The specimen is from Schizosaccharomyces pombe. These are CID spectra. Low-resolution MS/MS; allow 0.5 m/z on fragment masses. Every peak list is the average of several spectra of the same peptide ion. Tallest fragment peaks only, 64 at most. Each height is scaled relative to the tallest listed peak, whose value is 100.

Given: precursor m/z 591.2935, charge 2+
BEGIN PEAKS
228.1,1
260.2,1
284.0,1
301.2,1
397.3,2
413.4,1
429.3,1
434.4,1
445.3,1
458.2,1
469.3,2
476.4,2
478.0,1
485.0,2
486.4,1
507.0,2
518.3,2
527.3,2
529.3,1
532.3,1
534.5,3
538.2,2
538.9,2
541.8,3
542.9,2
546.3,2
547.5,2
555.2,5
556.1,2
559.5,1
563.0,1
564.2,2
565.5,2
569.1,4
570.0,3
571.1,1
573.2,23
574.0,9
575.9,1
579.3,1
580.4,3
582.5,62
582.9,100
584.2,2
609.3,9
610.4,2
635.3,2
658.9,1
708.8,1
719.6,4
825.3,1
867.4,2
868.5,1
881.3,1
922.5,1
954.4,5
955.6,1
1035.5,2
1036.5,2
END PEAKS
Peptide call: QVETDPDHLK
Confidence: very high, 99%
Modified residues: none | Formula: C50H80N14O19 | Calculated mass: 1180.5724 Da | Protein's organism: Schizosaccharomyces pombe
Fragment ions: 582.5 precursor-H2O^2 | 573.2 b5 | 609.3 y5 | 954.4 y8 | 555.2 b5-H2O | 610.4 y5 13C | 955.6 y8 13C